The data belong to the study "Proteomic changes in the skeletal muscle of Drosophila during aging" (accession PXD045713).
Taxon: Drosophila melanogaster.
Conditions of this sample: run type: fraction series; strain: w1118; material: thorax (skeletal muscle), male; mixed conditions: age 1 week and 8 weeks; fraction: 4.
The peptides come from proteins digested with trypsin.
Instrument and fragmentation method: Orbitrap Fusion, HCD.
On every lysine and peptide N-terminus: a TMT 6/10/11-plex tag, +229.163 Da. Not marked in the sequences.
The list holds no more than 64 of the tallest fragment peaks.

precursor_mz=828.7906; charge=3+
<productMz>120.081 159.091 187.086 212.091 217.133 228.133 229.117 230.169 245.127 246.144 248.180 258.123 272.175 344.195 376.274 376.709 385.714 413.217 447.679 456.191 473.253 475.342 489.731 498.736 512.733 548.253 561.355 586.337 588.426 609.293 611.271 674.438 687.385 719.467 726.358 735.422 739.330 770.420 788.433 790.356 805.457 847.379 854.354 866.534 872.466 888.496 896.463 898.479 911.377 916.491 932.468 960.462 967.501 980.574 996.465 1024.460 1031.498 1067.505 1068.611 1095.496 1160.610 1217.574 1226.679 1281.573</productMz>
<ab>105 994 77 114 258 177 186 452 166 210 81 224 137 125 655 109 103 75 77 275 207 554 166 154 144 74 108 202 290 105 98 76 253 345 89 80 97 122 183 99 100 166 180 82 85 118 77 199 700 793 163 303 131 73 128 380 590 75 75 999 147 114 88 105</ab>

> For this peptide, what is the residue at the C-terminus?
The residue is lysine (K).

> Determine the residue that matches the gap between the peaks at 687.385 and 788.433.
The separation is 101.048, consistent with threonine (T) at residue mass 101.048.

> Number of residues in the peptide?
Number of residues: 18.

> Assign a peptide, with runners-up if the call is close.
QDLTTQPFVSASNFMIVK
Conf.: secure, 99%

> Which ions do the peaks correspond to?
* 120.08 = imm. F
* 230.17 = cleaved tag
* 344.20 = int(PFV)
* 376.27 = y1
* 473.25 = b2
* 475.34 = y2
* 586.34 = b3
* 588.43 = y3
* 687.39 = b4
* 719.47 = y4
* 770.42 = b5-H2O
* 788.43 = b5
* 866.53 = y5
* 888.50 = a6
* 898.48 = b6-H2O
* 916.49 = b6
* 980.57 = y6
* 1160.61 = b8

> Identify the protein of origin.
Uninflatable, isoform C (uif, E1JHA6), residues 286 to 303 (other genes whose proteins hold it: 1).

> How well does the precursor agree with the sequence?
The theoretical m/z is 828.7906, which gives an error of 0.0 ppm.